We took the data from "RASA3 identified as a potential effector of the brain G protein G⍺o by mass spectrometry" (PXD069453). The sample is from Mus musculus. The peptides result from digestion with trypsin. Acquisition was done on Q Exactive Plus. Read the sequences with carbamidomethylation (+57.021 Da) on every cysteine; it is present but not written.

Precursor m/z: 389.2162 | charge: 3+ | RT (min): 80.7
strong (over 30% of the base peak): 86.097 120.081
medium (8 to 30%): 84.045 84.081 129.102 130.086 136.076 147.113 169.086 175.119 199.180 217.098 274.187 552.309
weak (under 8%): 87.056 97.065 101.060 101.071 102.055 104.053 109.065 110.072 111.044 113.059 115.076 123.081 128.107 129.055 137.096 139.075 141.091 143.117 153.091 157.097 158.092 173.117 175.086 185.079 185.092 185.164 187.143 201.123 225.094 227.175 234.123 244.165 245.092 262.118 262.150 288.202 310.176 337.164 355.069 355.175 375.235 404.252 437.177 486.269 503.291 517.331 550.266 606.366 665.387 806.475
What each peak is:
84.045,Imm-Q-17
86.097,Imm-L/I
101.071,Imm-Q
110.072,Imm-H
158.092,y1-17
175.119,y1
225.094,b2
262.150,y2
375.235,y3
437.177,b4
486.269,y4-17
503.291,y4
550.266,b5
Proposed peptide: SHPDLLQLSR (near certain, 99%)
Bonds covered: 7 of 9
From protein: Inverted formin-2 (Inf2, Q0GNC1)
Protein positions: 844-853
Taxon: Mus musculus